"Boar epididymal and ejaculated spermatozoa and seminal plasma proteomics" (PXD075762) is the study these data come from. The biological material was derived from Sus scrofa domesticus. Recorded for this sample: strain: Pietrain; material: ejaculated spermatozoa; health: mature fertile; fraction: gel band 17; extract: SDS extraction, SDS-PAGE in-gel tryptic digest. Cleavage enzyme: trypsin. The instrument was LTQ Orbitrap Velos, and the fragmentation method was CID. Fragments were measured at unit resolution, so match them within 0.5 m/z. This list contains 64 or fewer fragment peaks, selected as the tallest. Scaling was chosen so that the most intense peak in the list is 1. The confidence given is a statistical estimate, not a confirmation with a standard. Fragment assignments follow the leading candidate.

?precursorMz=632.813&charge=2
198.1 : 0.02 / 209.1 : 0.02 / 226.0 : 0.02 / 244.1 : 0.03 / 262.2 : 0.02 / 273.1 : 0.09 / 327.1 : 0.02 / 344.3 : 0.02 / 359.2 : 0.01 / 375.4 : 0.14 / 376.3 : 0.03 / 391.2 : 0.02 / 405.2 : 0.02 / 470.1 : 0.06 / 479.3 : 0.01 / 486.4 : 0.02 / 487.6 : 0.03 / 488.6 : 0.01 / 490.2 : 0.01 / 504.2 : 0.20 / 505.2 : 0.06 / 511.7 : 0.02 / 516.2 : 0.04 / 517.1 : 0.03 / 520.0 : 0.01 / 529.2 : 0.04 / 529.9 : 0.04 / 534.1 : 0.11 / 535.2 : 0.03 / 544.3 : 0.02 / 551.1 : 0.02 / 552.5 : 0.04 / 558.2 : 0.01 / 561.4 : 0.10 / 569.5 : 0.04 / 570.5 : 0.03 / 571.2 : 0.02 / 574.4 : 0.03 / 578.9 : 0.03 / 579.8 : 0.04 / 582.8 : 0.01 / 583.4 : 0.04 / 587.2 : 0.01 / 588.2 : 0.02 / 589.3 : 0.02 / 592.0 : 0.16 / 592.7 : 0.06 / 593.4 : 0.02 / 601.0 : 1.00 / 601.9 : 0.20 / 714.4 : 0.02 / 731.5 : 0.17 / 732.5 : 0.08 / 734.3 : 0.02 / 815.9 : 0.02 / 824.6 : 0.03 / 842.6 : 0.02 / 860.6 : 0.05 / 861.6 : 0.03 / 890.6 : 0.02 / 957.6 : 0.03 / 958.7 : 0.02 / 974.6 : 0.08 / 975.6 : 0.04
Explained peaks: 375.4 (y3), 504.2 (y4), 731.5 (y6), 860.6 (y7), 974.6 (y8), 561.4 (y9²⁺), 534.1 (b4), 486.4 (y4-H2O), 957.6 (y8-NH3), 273.1 (b2-H2O), 516.2 (b4-H2O), 376.3 (y3 isotope), 505.2 (y4 isotope), 535.2 (b4 isotope), 732.5 (y6 isotope), 861.6 (y7 isotope), 958.7 (y8-NH3 isotope), 975.6 (y8 isotope)
Best hit: (+42.01)-TM(+15.99)NEVKESLR (very strong)
Modified residues: acetylation on the N-terminus and oxidation on M2
Formula: C51H89N15O20S
Monoisotopic mass: 1263.6129 Da
Bonds covered: 6 of 9
Observed mass: 1263.611 Da
Order not shown by the fragments: V5-K6, S8-R10